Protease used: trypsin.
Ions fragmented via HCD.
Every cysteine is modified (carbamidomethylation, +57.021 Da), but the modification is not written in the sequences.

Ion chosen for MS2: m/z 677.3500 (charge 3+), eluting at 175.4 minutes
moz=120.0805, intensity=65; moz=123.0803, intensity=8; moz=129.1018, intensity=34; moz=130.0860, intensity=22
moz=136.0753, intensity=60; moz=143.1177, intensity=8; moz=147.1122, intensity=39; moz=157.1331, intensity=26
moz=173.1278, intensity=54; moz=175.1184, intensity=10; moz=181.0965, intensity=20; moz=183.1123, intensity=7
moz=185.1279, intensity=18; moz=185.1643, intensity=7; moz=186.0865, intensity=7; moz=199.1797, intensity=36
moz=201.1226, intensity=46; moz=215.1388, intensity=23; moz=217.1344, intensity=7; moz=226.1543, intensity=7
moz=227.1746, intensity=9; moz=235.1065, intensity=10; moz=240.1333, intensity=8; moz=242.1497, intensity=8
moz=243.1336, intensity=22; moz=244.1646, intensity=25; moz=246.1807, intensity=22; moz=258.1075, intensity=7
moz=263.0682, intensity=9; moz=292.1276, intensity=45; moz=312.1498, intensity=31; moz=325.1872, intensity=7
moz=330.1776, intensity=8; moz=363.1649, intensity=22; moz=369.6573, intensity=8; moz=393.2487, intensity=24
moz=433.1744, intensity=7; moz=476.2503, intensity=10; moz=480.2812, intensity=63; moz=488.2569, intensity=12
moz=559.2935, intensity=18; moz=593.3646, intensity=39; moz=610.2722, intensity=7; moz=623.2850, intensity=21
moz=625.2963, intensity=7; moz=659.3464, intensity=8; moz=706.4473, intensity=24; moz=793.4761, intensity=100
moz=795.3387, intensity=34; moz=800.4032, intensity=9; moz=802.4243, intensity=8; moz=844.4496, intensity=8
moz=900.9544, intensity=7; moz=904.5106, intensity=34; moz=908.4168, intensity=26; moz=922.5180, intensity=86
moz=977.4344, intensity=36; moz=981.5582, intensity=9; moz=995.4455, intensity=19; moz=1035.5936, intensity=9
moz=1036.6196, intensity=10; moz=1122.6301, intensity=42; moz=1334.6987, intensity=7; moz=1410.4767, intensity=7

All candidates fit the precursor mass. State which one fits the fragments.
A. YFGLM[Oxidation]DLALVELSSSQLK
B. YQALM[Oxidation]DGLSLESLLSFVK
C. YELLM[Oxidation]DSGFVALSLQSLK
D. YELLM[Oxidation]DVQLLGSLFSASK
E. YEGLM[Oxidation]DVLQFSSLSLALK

B
Tally of matched b and y ions: 1 for A, 17 for B, 1 for C, 1 for D and 1 for E.

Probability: 99%
Peak identities:
mz,ion
147.1122,y1
246.1807,y2
393.2487,y3
480.2812,y4
593.3646,y5
706.4473,y6
793.4761,y7
922.5180,y8
1035.5936,y9
1122.6301,y10
292.1276,b2
363.1649,b3
476.2503,b4
623.2850,b5
795.3387,b7
908.4168,b8
995.4455,b9
129.1018,y1-H2O
130.0860,y1-NH3
904.5106,y8-H2O
977.4344,b9-H2O
157.1331,int AL-CO
173.1278,int LS-CO
183.1123,int LS-H2O
185.1279,int AL
199.1797,int LL-CO
201.1226,int LS
215.1388,int LE-CO
227.1746,int LL
235.1065,int SF
243.1336,int LE
263.0682,int M[Oxidation]D
433.1744,int LM[Oxidation]DG
120.0805,imm(F)
136.0753,imm(Y)